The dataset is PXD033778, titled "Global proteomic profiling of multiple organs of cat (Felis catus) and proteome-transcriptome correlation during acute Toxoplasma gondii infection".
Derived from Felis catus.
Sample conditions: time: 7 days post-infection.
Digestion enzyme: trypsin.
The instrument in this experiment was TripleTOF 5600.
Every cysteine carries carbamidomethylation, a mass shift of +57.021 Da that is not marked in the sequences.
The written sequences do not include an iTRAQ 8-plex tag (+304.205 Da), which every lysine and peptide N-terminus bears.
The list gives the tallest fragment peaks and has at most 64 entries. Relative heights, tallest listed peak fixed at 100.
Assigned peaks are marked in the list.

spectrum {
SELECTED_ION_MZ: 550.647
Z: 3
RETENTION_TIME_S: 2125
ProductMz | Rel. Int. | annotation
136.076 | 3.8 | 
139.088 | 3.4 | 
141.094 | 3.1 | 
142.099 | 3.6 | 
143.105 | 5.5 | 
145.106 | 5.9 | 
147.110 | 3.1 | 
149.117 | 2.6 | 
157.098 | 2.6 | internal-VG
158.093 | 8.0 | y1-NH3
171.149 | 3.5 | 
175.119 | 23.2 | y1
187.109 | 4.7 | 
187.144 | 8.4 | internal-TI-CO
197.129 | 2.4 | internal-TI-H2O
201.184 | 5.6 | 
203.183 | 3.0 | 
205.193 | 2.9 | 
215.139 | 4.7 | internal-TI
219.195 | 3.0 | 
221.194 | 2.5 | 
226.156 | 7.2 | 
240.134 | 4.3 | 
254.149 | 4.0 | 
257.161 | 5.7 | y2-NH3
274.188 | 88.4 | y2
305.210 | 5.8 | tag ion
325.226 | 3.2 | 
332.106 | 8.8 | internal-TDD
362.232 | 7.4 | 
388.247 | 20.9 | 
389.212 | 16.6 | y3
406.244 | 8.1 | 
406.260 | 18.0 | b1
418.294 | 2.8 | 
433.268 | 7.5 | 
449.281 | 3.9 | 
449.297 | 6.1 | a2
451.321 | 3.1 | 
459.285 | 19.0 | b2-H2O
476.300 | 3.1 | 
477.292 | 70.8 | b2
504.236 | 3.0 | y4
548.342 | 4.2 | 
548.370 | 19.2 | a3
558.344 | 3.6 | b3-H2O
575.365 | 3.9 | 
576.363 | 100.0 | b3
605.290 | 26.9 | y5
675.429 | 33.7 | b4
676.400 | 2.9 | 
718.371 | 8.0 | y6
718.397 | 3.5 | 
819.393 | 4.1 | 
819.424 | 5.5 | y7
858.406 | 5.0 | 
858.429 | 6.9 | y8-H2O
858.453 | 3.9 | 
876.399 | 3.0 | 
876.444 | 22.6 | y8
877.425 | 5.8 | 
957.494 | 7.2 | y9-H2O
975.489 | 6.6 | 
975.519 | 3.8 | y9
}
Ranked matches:
* TAVVVGTITDDVR	confident
PTMs: only the fixed ones; Chemical formula: C64[13C]7H124N19[15N]O24; Bond coverage: 12 of 12; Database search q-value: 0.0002; Precursor neutral mass: 1648.919 Da; Order not fixed by the main ion series: none